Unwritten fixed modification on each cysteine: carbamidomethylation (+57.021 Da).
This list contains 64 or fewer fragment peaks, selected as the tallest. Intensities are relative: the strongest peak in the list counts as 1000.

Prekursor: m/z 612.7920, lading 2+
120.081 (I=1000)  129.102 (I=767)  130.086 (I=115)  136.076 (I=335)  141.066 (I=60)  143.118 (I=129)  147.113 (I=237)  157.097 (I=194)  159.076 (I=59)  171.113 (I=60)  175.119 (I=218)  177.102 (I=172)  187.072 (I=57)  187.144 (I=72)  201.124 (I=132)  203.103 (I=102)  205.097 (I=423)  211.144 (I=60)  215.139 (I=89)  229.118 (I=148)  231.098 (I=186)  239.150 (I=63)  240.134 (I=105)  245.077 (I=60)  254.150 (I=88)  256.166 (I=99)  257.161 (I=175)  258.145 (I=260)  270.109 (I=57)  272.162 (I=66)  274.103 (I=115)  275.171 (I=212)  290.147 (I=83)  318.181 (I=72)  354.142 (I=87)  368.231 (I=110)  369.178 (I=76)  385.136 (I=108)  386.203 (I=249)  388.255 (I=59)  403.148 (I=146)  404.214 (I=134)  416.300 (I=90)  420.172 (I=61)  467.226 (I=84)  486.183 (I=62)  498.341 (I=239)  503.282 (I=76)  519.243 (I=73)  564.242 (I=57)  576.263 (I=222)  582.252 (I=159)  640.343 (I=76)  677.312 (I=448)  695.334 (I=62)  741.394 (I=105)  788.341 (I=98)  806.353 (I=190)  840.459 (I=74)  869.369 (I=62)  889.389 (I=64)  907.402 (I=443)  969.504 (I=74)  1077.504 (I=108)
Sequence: FGITETGDEQK (99%)
Chemical formula: C52H81N13O21; Theoretical neutral mass: 1223.5670 Da; Bond coverage: 10 of 10; Order not fixed by the main ion series: none
Fragment annotation:
120.08	imm(F)
129.10	y1-H2O
130.09	y1-NH3
141.07	internal-TG-H2O
143.12	internal-GI-CO
147.11	y1
159.08	internal-TG
171.11	internal-GI
177.10	a2
187.14	internal-IT-CO
203.10	internal-TE-CO
205.10	b2
215.14	internal-IT
231.10	internal-TE
245.08	internal-DE
254.15	internal-GIT-H2O
257.16	y2-H2O
258.15	y2-NH3
272.16	internal-GIT
274.10	internal-TGD
275.17	y2
318.18	b3
386.20	y3-H2O
403.15	internal-ETGD
404.21	y3
519.24	y4
576.26	y5
677.31	y6
788.34	y7-H2O
806.35	y7
889.39	y8-H2O
907.40	y8
1077.50	y10

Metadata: The analysed material came from Treponema denticola ATCC 35405. Sample conditions: strain: ATCC 35405. For digestion, trypsin was used. Acquisition details: instrument Q Exactive, fragmentation HCD.